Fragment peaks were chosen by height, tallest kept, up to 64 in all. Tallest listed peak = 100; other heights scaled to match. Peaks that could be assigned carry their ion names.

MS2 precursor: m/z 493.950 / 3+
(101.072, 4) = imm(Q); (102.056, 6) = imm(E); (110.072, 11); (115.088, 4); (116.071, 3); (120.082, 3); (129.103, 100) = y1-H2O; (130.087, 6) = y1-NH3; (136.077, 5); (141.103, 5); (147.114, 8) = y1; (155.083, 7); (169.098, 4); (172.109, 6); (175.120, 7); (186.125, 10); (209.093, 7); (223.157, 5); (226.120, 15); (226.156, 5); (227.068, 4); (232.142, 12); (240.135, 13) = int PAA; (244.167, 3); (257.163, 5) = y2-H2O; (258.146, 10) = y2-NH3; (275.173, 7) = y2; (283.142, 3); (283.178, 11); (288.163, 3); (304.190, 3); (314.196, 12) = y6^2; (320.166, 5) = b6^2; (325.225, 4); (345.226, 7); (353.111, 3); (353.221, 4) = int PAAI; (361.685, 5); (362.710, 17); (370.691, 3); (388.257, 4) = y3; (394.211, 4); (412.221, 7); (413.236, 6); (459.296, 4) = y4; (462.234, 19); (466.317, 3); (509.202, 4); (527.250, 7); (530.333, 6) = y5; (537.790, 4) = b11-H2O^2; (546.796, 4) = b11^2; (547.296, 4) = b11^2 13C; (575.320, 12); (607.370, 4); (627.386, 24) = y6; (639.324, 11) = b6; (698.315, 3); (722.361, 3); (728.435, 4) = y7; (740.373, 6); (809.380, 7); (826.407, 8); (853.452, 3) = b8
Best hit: [Gln->pyro-Glu]-QRGKGEITPAAIQK
Probability: 0.99
Modifications: cyclisation to pyroglutamate on the N-terminus
Calculated monoisotopic mass: 1478.8205 Da
Intensity explained: 48%
Bonds covered: 8 of 13
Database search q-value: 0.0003
Protein match: Protein SSXT (SS18, Q15532)
Species: Homo sapiens
Order taken from the database: Q1-E6

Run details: The sample analysed here came from Homo sapiens. Conditions of this sample: treatment: BRG1 immunoprecipitation; extract: chromatin-bound proteins (RIME); method: Q Exactive HF, data-dependent MS2, label-free. The enzyme used for digestion was trypsin. The peptide ions were fragmented by HCD.